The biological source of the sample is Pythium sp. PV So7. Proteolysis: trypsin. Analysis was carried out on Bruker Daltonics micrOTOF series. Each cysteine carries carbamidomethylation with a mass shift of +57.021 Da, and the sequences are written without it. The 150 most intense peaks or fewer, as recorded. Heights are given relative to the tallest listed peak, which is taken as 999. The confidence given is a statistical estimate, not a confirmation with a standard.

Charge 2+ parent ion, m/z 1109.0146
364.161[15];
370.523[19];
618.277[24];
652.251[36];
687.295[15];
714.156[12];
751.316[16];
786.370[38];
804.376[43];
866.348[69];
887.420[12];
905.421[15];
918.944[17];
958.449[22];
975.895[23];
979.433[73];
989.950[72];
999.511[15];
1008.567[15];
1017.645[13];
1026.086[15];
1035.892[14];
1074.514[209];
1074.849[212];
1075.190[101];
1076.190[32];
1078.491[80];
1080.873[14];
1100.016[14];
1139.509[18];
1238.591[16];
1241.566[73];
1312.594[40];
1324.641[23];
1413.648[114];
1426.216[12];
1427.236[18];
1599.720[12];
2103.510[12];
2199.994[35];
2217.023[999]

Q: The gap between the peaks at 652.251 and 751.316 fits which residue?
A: The interval measures 99.065 and matches valine (V), residue mass 99.068.

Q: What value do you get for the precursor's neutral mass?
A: 2216.015 Da, the result of (m/z minus 1.00728) times 2.

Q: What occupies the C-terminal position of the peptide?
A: It is lysine (K).

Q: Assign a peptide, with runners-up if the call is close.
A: VSTDSGASVTAYVLDVCQGCK - 99%

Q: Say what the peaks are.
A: 364.16 = y3; 618.28 = b7; 652.25 = y5; 687.30 = b8-18; 751.32 = y6; 786.37 = b9-18; 804.38 = b9; 866.35 = y7; 887.42 = b10-18; 905.42 = b10; 958.45 = b11-18; 979.43 = y8; 1078.49 = y9; 1100.02 = p-18^2; 1139.51 = b12; 1238.59 = b13; 1241.57 = y10; 1312.59 = y11; 1413.65 = y12; 1599.72 = y14; 2217.02 = p

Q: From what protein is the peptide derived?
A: Peroxisomal ATPase PEX1 (P43SY_009144, A0AAD5M3G1, Pythium insidiosum), residues 78 to 98.

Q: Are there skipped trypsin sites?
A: Zero missed sites.